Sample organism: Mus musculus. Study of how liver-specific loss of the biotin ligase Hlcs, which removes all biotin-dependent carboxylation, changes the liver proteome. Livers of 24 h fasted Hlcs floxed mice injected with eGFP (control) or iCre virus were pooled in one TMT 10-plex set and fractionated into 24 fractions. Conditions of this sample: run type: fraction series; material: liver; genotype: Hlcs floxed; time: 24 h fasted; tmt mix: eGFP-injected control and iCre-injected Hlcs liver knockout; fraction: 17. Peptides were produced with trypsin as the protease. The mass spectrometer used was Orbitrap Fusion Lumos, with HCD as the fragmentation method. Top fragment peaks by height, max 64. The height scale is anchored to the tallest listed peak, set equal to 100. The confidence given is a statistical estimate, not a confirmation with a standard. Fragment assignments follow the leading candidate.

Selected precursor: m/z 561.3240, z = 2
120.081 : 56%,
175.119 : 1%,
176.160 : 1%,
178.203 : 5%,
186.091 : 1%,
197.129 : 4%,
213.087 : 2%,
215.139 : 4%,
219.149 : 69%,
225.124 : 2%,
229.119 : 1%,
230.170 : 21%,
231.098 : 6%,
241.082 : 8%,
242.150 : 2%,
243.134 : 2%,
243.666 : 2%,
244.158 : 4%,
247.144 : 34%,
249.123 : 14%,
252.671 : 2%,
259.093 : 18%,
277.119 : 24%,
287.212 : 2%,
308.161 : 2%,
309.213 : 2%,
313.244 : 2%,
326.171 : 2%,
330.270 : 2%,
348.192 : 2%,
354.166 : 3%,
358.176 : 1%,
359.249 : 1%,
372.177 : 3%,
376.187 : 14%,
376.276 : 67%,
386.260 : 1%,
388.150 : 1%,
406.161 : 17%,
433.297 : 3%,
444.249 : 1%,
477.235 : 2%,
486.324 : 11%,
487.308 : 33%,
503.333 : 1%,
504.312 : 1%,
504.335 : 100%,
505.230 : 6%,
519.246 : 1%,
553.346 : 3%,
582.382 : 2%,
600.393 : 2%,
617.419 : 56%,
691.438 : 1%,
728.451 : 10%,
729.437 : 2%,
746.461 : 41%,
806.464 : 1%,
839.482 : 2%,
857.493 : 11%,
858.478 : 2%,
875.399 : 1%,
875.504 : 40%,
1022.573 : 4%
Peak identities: {"120.081": "immonium F", "215.139": "int(EI-CO)", "219.149": "a_2", "225.124": "int(EI-H2O)", "230.170": "cleaved tag", "231.098": "int(EE-CO)", "241.082": "int(EE-H2O)", "242.150": "int(IQ)", "243.134": "int(EI)", "247.144": "b_2", "249.123": "int(FE-CO)", "259.093": "int(EE)", "277.119": "int(FE)", "348.192": "a_3", "354.166": "int(EEI-H2O)", "358.176": "b_3-H2O", "359.249": "y_1-NH3", "372.177": "int(EEI)", "376.187": "b_3", "376.276": "y_1", "388.150": "int(FEE-H2O)", "406.161": "int(FEE)", "477.235": "a_4", "486.324": "y_2-H2O", "487.308": "y_2-NH3", "504.335": "y_2", "505.230": "b_4", "519.246": "int(FEEI)", "600.393": "y_3-NH3", "617.419": "y_3", "728.451": "y_4-H2O", "729.437": "y_4-NH3", "746.461": "y_4", "857.493": "y_5-H2O", "858.478": "y_5-NH3", "875.504": "y_5", "1022.573": "y_6"}
Peptide: VFEEIQK[+229.1629] (0.99)
PTMs: a TMT 6/10/11-plex tag on K7 | Molecular formula: C49[13C]4H85N10[15N]O15 | Calculated mass: 1120.6331 Da | Explained intensity: 93% | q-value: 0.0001 | From protein: Nardilysin (Nrdc, Q8BHG1) | Protein positions: 552-558 | Organism: Mus musculus | Observed mass: 1120.633 Da